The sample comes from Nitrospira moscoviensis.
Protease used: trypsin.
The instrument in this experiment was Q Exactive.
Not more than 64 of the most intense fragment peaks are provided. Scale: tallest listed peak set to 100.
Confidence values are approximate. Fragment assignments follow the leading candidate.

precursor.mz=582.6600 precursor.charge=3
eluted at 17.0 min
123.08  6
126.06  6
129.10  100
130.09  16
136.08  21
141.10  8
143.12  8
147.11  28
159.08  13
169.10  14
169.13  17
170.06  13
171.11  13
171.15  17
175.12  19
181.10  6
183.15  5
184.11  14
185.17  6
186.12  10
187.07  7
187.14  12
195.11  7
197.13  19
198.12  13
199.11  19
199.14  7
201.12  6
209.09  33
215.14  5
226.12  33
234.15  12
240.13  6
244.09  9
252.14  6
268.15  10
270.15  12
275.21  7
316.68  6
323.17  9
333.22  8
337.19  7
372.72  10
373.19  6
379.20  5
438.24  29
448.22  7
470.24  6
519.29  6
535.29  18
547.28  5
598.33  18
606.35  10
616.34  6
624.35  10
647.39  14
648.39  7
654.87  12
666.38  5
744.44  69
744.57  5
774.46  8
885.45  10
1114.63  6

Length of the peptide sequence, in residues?
17 residues.

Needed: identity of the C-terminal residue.
Lysine (K)

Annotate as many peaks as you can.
{"129.10": "y1-H2O", "130.09": "y1-NH3", "147.11": "y1", "171.11": "a2", "181.10": "b2-H2O", "199.11": "b2", "240.13": "APA internal", "252.14": "b3-H2O", "270.15": "b3", "275.21": "y2", "323.17": "PPQ internal", "337.19": "PAPA internal", "372.72": "y6^2", "373.19": "PQF internal", "379.20": "PPPS internal", "438.24": "b5", "470.24": "PPQF internal", "535.29": "b6", "598.33": "PPQFK internal", "606.35": "y11^2", "647.39": "y5", "654.87": "y12^2", "744.44": "y6", "885.45": "b10-H2O", "1114.63": "y10"}

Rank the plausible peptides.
{"TPAPAPPPSSVPPQFKK": "98%"}

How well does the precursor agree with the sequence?
Calc. m/z 582.6577, error +4.0 ppm.

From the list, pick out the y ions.
y1, y2, y5, y6, y10, y11 and y12.

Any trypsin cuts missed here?
Missed sites: 1, after K16.

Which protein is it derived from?
Outer membrane lipoprotein, Slp family (NITMOv2_2658, A0A0K2GDN9), residues 230 to 246.